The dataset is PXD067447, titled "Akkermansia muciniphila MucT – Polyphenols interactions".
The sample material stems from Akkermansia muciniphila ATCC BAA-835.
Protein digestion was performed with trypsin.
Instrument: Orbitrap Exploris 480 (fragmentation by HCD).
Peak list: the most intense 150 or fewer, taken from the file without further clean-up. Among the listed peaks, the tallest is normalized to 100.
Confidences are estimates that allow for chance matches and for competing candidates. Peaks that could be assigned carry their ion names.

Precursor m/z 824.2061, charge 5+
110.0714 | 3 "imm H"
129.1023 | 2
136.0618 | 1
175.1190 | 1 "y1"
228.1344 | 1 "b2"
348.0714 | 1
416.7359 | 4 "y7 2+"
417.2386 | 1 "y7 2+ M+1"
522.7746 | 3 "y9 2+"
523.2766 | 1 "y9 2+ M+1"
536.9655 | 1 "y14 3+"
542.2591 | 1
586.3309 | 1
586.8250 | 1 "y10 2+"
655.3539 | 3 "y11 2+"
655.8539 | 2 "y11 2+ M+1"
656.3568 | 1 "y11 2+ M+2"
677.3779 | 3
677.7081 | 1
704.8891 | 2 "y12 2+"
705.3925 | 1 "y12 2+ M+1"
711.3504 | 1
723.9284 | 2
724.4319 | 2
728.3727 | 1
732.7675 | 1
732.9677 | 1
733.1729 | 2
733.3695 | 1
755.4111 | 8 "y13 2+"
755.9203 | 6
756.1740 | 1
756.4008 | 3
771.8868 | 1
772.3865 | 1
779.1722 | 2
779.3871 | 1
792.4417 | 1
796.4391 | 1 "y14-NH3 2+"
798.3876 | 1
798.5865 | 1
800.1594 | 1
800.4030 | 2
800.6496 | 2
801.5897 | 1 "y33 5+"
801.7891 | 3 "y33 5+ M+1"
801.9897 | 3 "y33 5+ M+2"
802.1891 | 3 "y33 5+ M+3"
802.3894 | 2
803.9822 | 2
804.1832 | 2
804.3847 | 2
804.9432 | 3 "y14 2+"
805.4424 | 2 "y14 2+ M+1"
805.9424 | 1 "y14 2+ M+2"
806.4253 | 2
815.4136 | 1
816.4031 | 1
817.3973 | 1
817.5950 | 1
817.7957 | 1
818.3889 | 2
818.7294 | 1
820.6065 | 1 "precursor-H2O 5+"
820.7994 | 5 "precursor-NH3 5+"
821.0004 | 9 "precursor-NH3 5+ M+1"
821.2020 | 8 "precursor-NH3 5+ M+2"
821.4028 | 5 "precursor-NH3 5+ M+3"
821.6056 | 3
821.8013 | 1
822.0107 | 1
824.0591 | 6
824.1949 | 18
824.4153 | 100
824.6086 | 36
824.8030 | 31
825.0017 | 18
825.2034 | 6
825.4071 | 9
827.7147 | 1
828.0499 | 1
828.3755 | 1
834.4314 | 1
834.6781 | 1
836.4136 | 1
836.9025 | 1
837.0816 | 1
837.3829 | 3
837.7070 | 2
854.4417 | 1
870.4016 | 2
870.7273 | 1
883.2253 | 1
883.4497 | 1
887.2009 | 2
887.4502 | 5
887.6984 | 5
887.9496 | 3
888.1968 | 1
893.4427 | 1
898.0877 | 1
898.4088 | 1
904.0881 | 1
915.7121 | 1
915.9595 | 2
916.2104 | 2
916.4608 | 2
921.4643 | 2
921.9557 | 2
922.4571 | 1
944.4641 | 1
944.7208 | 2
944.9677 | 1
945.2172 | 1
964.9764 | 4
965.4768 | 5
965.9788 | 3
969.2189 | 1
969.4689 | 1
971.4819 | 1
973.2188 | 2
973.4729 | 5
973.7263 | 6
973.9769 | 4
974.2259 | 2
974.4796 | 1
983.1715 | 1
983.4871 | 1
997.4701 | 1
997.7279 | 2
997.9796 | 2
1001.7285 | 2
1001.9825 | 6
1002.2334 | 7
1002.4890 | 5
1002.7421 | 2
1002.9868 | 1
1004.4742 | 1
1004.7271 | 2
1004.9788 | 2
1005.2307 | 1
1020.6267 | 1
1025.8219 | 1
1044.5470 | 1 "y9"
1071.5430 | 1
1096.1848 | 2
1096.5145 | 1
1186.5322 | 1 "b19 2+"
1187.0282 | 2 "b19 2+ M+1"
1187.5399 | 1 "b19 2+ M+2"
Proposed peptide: INDDNPNHHLWNNRGVWWCHVTVHKPDSTAERLR - high
PTMs: none
Chemical formula: C180H266N60O51S
Source protein: Uncharacterized protein (Amuc_1188, B2URC8)
Protein positions: 11-44
Taxon: Akkermansia muciniphila
Order not shown by the fragments: D3-C19, P26-D27, S28-L33